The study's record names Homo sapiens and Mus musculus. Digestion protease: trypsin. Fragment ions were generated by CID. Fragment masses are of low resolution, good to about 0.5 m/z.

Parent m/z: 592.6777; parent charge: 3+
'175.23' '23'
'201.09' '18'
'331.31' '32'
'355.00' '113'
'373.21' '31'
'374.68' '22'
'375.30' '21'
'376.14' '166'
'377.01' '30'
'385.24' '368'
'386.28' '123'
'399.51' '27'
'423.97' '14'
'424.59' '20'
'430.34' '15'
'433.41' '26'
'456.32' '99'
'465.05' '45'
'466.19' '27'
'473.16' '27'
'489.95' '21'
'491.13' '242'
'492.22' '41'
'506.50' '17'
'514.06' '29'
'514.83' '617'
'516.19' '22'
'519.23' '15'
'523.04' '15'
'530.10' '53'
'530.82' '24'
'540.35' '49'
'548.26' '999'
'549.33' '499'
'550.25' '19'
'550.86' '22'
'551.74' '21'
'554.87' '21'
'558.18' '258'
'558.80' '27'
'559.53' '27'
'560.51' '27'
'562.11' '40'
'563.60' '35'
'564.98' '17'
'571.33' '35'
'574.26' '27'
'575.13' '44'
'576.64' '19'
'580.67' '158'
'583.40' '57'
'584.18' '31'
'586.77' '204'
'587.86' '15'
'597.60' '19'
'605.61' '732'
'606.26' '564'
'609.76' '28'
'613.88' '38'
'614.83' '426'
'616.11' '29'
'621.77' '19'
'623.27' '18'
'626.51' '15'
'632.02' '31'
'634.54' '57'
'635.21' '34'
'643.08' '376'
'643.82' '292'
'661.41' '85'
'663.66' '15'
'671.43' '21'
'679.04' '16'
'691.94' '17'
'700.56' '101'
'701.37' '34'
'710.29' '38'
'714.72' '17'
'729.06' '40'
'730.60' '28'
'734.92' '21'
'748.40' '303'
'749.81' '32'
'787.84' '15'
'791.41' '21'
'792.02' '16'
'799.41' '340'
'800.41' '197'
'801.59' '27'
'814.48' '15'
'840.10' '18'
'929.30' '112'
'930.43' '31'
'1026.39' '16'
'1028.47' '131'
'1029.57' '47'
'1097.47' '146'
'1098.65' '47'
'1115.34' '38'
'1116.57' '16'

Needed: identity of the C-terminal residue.
K (lysine).

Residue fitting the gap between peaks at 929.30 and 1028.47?
gap=99.17; residue=valine (V); residue mass=99.07

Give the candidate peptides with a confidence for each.
[TMT6plex]-ILEETNVSLGDK[TMT6plex] (99%)

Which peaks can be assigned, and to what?
y1 376.14; y1 iso1 377.01; b2 456.32; y2 491.13; y2 iso1 492.22; b7²⁺ 514.83; y3 548.26; b8²⁺ 558.18; precursor-H2O³⁺ 586.77; b9²⁺ 614.83; b10²⁺ 643.08; y4 661.41; b11²⁺ 700.56; y5 748.40; b6 929.30; b6 iso1 930.43; b7 1028.47; b7 iso1 1029.57; b8-H2O 1097.47; b8-H2O iso1 1098.65

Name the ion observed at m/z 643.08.
m/z 643.08 = b10²⁺; the first 10 residues (ILEETNVSLG), charge 2+.

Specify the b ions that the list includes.
b2, b6, b7, b8, b9, b10 and b11.